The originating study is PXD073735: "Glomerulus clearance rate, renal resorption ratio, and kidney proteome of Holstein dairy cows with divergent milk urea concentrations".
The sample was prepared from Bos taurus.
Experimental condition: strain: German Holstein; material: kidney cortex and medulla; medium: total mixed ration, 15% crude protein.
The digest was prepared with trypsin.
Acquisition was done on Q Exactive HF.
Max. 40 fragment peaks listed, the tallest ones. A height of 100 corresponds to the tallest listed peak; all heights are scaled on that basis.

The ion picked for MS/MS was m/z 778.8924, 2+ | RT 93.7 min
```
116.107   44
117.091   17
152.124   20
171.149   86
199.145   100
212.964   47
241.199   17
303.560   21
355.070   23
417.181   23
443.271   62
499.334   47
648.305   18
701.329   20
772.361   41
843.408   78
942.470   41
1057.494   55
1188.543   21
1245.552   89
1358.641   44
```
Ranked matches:
1. VVIGMDVAASEFYR, probability 0.99
Mods: none; Elemental formula: C70H109N17O21S; Theoretical neutral mass: 1555.7705 Da; Precursor error: -0.1 ppm; Explained intensity: 65%; Bonds covered: 8 of 13; Neutral mass: 1555.770 Da; Order not fixed by the main ion series: S10-R14
Fragment ions:
701.33  y(5)
772.36  y(6)
843.41  y(7)
942.47  y(8)
1057.49  y(9)
1188.54  y(10)
1245.55  y(11)
1358.64  y(12)
199.15  b(2)
171.15  a(2)
417.18  internal IGMD